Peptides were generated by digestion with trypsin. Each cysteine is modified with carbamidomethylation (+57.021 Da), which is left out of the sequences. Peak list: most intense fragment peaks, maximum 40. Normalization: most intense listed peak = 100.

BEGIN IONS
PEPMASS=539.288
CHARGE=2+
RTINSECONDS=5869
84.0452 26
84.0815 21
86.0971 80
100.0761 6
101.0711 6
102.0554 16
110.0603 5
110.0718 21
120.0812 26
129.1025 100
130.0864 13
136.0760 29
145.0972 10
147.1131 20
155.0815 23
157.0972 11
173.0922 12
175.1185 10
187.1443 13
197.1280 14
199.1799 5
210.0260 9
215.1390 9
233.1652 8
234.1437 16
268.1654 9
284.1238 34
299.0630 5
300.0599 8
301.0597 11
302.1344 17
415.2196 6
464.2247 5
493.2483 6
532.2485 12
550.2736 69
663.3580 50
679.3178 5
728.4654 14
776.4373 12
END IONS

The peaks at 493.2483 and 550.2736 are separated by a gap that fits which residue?
Measured gap 57.0253 versus residue mass 57.0215: a match to glycine (G).

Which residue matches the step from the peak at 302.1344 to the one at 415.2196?
The difference is 113.0852, which corresponds to leucine or isoleucine (L/I), residue mass 113.0841.

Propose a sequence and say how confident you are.
1) ATEILGGNFR [99%]

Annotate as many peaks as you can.
84.0452 [imm. E-18]; 86.0971 [imm. L/I]; 102.0554 [imm. E]; 120.0812 [imm. F]; 145.0972 [a2]; 155.0815 [b2-18]; 173.0922 [b2]; 175.1185 [y1]; 284.1238 [b3-18]; 302.1344 [b3]; 415.2196 [b4]; 493.2483 [y4]; 550.2736 [y5]; 663.3580 [y6]; 776.4373 [y7]